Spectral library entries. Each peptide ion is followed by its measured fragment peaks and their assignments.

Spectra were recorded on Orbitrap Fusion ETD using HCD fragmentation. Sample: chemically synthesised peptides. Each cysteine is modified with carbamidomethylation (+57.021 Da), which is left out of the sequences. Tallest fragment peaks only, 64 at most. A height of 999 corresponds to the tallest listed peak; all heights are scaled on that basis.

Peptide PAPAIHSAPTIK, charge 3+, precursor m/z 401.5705
110.072 : 381 <H immonium>
129.103 : 270 <y1-H2O>
130.087 : 290 <y1-NH3>
141.103 : 999 <a2>
143.119 : 37
147.114 : 381 <y1>
169.098 : 806 <b2>
171.114 : 35 <internal-PT-CO>
181.099 : 79 <internal-PT-H2O>
199.110 : 62 <internal-PT>
225.100 : 50 <internal-HS>
240.135 : 90 <internal-APA>
251.152 : 56 <internal-IH>
254.188 : 48
260.198 : 142 <y2>
282.182 : 126 <internal-PAI>
294.181 : 58
296.138 : 42 <internal-HSA>
323.910 : 131
325.226 : 51
328.684 : 39 <b7-H2O²⁺>
337.188 : 169 <b4>
339.168 : 47
350.188 : 38
361.250 : 37 <y3>
364.202 : 39 <b8-H2O²⁺>
368.213 : 78 <y7-H2O²⁺>
373.206 : 75 <b8²⁺>
377.219 : 262 <y7²⁺>
379.209 : 57
388.213 : 51
391.250 : 51
419.245 : 87 <internal-PAIH>
422.281 : 39 <a5>
424.755 : 35 <y8-H2O²⁺>
433.762 : 57 <y8²⁺>
440.290 : 63 <y4-H2O>
450.275 : 62 <b5>
452.259 : 44
458.301 : 309 <y4>
460.275 : 34 <y9-H2O²⁺>
469.281 : 63 <y9²⁺>
476.230 : 48
506.276 : 73 <internal-PAIHS>
508.801 : 77 <y10-H2O²⁺>
517.806 : 243 <y10²⁺>
529.339 : 110 <y5>
544.321 : 39 <y11-H2O²⁺>
549.320 : 36
553.329 : 43 <y11²⁺>
559.299 : 115
577.313 : 177 <internal-PAIHSA>
589.319 : 41
607.327 : 41
616.370 : 361 <y6>
648.355 : 42
735.412 : 87 <y7-H2O>
745.411 : 45 <b8>
753.432 : 298 <y7>
757.401 : 141
775.414 : 104
828.447 : 33
866.514 : 76 <y8>
937.554 : 64 <y9>
Probability: 99%

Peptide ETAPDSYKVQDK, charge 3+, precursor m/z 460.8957
101.072 : 53 <Q immonium>
102.056 : 57 <a1>
129.067 : 44
129.103 : 214 <y1-H2O>
130.087 : 55 <y1-NH3>
136.077 : 61 <Y immonium>
140.072 : 168
141.104 : 63 <internal-AP-CO>
145.098 : 58 <internal-TA-CO>
147.114 : 143 <y1>
155.082 : 30 <internal-TA-H2O>
158.082 : 26
167.083 : 47
169.098 : 32 <internal-AP>
173.094 : 34 <internal-TA>
175.121 : 37
185.093 : 229
195.078 : 88
203.067 : 26 <internal-DS>
203.104 : 40 <a2>
213.088 : 291 <b2-H2O>
223.109 : 34
231.100 : 29 <b2>
238.120 : 115
262.141 : 93 <y2>
266.115 : 37
276.158 : 29
284.127 : 39 <b3-H2O>
300.121 : 84 <internal-PDS>
360.519 : 272 <y9³⁺>
372.191 : 46 <y3-H2O>
373.173 : 65 <y3-NH3>
390.202 : 82 <y3>
390.718 : 26 <y6²⁺>
417.180 : 26
434.235 : 153 <y7²⁺>
435.191 : 32
463.187 : 27 <internal-PDSY>
467.221 : 34
476.226 : 26
482.745 : 35 <y8-H2O²⁺>
489.269 : 189 <y4>
491.750 : 250 <y8²⁺>
531.270 : 125 <y9-H2O²⁺>
540.275 : 999 <y9²⁺>
575.795 : 175 <y10²⁺>
591.285 : 48 <internal-PDSYK>
593.291 : 42
605.317 : 30
606.328 : 35
617.366 : 120 <y5>
647.341 : 28
672.334 : 29
690.351 : 35 <internal-PDSYKV>
720.341 : 37
721.352 : 83
780.431 : 79 <y6>
791.392 : 40
792.382 : 56
836.385 : 31
867.462 : 204 <y7>
933.439 : 40
965.475 : 28
982.492 : 213 <y8>
Probability: 99%